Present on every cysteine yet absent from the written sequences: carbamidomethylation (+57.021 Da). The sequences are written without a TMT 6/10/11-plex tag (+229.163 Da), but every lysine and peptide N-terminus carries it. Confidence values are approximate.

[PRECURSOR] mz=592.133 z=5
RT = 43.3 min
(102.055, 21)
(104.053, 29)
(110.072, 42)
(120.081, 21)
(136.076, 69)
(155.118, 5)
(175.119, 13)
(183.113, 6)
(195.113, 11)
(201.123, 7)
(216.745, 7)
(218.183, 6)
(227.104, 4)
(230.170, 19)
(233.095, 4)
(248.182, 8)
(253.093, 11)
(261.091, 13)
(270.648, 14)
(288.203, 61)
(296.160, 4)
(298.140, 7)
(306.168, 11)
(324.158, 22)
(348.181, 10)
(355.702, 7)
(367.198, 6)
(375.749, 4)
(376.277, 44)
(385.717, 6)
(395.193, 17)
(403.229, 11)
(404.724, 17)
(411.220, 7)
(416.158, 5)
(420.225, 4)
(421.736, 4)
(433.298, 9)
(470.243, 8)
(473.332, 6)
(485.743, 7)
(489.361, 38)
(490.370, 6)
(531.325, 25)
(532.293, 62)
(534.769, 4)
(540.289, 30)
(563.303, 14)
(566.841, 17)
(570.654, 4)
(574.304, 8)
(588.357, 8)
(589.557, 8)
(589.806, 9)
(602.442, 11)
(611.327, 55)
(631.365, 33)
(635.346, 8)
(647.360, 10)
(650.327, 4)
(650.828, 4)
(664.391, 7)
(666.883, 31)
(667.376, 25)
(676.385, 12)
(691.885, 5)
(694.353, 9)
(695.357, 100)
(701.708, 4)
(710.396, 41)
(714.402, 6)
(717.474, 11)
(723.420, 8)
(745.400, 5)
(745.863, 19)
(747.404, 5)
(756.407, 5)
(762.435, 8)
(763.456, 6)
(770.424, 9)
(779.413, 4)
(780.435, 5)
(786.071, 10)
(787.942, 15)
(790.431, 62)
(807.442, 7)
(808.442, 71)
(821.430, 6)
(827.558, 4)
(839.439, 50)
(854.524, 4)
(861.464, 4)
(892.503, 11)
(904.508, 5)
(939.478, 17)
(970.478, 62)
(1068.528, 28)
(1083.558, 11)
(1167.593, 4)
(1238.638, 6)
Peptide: YKPVDAEALELHDYHDIIK
Posterior probability: 99%
Modified residues: only the fixed ones
Formula: C128[13C]12H217N28[15N]3O38
Monoisotopic mass: 2955.6314 Da
Matched intensity: 27%
Measured neutral mass: 2955.629 Da
Labelled peaks:
- E immonium, 102.055
- H immonium, 110.072
- Y immonium, 136.076
- tag ion, 230.170
- b2++, 375.749
- y1, 376.277
- int HDY, 416.158
- y2, 489.361
- b5++, 531.325
- b6++, 566.841
- y3, 602.442
- b7++, 631.365
- y8++, 635.346
- b13+++, 647.360
- b8++, 666.883
- y9++, 691.885
- b14+++, 701.708
- y4, 717.474
- b9++, 723.420
- b15+++, 747.404
- y10++, 756.407
- b10++, 787.942
- y5, 854.524
- b12-NH3++, 904.508

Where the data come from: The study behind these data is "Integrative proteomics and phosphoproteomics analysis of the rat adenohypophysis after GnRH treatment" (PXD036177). In terms of species, the sample is from Rattus norvegicus. Sample details: material: adenohypophysis; multiplexed conditions: negative control and GnRH (gonadorelin) treated. Proteolysis was carried out with trypsin. MS2 spectra: HCD, acquired on Q Exactive HF.